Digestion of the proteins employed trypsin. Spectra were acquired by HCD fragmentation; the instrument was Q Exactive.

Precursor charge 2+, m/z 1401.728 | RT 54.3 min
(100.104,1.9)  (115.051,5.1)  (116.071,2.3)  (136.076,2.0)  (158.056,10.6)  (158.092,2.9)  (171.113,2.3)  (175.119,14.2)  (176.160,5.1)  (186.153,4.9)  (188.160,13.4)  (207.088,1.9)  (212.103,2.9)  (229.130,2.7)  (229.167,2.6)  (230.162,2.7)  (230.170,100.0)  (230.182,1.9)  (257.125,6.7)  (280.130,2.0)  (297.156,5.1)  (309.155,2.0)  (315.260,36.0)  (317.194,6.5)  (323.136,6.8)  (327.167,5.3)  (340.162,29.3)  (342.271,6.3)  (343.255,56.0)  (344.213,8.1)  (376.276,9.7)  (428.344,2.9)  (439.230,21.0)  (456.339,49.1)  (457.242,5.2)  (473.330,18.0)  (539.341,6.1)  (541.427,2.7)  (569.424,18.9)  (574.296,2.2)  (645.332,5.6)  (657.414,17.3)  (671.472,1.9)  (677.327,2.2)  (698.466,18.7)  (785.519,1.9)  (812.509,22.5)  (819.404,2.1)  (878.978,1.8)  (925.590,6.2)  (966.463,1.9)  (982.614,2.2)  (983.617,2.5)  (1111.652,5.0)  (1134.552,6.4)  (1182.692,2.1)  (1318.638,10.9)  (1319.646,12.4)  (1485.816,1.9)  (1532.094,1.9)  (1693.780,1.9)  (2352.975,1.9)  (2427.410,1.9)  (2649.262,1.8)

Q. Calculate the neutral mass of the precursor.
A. First m/z − 1.00728, then × 2: 2801.441 Da.

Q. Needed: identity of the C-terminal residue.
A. Arginine (R)

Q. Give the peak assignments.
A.
m/z 175.119: y1 +R
m/z 317.194: y3 +AA
m/z 574.296: y5 +QE
m/z 645.332: y6 +A
m/z 1134.552: y10
m/z 1318.638: y12 +PS
m/z 343.255: b1 +[TMT6plex]-I
m/z 456.339: b2 +L
m/z 569.424: b3 +L
m/z 698.466: b4 +E
m/z 812.509: b5 +N
m/z 925.590: b6 +L
m/z 982.614: b7 +G
m/z 1111.652: b8 +E
m/z 1182.692: b9 +A
m/z 158.092: y1-NH3
m/z 229.130: y2-NH3
m/z 315.260: a1
m/z 428.344: a2
m/z 541.427: a3
m/z 171.113: internal LG
m/z 309.155: internal PTQ-H2O
m/z 327.167: internal PTQ
m/z 136.076: Y immonium
m/z 230.170: whole tag
m/z 983.617: b7 M+1
m/z 1319.646: y12 M+1

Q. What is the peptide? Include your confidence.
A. [TMT6plex]-ILLENLGEASSQPSPTQYAQEAAR
P(correct): 99%

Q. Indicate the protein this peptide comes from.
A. Intermembrane lipid transfer protein VPS13C (Vps13c, Q8BX70), residues 1878 to 1901.

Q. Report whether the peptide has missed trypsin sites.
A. No missed sites.

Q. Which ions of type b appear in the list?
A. b1, b2, b3, b4, b5, b6, b7, b8 and b9.

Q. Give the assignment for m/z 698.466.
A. m/z 698.466 corresponds to b4, i.e. the first 4 residues (ILLE), charge 1+.